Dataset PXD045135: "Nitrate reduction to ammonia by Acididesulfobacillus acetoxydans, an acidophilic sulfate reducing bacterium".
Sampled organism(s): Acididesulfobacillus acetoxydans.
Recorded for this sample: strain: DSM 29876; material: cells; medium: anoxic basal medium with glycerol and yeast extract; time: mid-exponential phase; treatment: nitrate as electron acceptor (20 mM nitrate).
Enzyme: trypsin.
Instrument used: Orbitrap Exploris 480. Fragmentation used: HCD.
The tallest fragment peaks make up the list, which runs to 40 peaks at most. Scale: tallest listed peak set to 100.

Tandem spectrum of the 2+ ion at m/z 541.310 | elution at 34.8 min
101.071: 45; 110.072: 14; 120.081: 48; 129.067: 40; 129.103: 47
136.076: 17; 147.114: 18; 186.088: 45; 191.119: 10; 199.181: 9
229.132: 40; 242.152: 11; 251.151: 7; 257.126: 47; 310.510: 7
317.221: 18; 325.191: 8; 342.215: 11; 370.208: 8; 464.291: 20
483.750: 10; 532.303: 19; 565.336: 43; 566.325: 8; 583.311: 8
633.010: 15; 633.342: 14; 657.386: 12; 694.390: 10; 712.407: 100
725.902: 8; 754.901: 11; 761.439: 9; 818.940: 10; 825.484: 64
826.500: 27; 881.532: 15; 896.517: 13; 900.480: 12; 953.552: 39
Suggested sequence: GAGAIFTFGLK (99%)
Elemental formula: C52H80N12O13; Cleavages seen: 8 of 10; Protein's organism: Acididesulfobacillus acetoxydans
Annotated peaks: 101.071 a2; 120.081 imm. F; 129.067 b2; 129.103 y1-H2O; 147.114 y1; 186.088 b3; 229.132 a4; 242.152 internal GAI; 257.126 b4; 317.221 y3; 342.215 a5; 370.208 b5; 464.291 y4; 532.303 precursor-H2O(2+); 565.336 y5; 694.390 y6-H2O; 712.407 y6; 825.484 y7; 896.517 y8; 953.552 y9